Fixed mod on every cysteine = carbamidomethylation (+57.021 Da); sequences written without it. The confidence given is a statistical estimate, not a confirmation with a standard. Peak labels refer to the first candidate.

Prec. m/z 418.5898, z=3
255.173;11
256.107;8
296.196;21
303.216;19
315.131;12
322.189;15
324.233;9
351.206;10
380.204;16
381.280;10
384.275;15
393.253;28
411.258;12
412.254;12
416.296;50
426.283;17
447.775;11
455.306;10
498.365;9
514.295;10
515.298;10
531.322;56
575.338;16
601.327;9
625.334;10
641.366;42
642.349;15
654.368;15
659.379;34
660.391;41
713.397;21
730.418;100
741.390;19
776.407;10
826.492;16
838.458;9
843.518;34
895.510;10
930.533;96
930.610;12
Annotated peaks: 303.216: y2+ | 416.296: y3+ | 531.322: y4+ | 659.379: y5+ | 730.418: y6+ | 930.533: y8+ | 411.258: b4+ | 838.458: b8+ | 514.295: y4-NH3+ | 641.366: y5-H2O+ | 642.349: y5-NH3+ | 713.397: y6-NH3+ | 393.253: b4-H2O+ | 315.131: internal AQD
Candidate: PLISLAQDIKR
Estimated probability: 0.99
Modifications: none
Precursor error: -2.2 ppm
Intensity explained: 57%
Neutral mass: 1252.748 Da
Residues whose order the peaks leave open: P1-I3, K10-R11

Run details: Biological source: Caulobacter vibrioides NA1000. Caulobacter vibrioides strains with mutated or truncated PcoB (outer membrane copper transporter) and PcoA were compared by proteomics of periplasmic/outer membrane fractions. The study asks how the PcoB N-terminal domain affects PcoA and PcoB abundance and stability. Proteolytic enzyme: trypsin. The spectra were recorded on timsTOF Pro.